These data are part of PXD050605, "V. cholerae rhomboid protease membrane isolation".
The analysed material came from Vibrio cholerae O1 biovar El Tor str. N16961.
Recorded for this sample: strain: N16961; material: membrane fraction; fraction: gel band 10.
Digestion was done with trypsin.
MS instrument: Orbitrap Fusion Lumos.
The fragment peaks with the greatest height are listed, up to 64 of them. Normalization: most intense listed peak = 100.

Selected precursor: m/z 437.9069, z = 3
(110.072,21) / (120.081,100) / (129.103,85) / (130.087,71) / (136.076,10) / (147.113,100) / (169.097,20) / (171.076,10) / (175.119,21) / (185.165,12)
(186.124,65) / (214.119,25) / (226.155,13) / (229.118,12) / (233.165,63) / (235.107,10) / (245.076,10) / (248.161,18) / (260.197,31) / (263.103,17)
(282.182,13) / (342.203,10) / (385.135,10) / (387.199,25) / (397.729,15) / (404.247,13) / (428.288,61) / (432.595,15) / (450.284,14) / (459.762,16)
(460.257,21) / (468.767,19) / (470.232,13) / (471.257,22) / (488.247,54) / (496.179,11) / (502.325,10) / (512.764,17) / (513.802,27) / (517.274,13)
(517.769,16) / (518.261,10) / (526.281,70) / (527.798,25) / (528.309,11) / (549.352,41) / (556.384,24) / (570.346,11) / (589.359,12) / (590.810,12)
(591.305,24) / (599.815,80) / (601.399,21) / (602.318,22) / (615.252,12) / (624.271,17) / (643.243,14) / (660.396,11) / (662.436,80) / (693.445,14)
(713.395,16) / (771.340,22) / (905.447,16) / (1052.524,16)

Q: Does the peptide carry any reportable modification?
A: None to report.

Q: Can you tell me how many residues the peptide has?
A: It has 11 residues.

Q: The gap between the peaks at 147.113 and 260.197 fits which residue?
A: The gap is 113.084, which matches leucine or isoleucine (L/I), residue mass 113.084.

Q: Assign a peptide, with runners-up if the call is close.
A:
1. LFDENHKPAIK: 99%

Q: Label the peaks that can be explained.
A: 110.072 [immonium H], 120.081 [immonium F], 129.103 [y1-H2O], 130.087 [y1-NH3], 147.113 [y1], 169.097 [internal PA], 226.155 [internal KP], 233.165 [a2], 235.107 [internal FD-CO], 245.076 [internal DE], 260.197 [y2], 263.103 [internal FD], 282.182 [internal PAI], 404.247 [y7++], 428.288 [y4], 459.762 [y8-H2O++], 460.257 [y8-NH3++], 468.767 [y8++], 496.179 [internal DENH], 517.274 [y9-H2O++], 517.769 [y9-NH3++], 526.281 [y9++], 556.384 [y5], 590.810 [y10-H2O++], 591.305 [y10-NH3++], 599.815 [y10++], 693.445 [y6], 1052.524 [b9]
Likely co-fragmented peptide: RTETPKVELIK/3 at m/z 438.60, with 387.199 [b3], 488.247 [b4], 502.325 [y4], 713.395 [b6]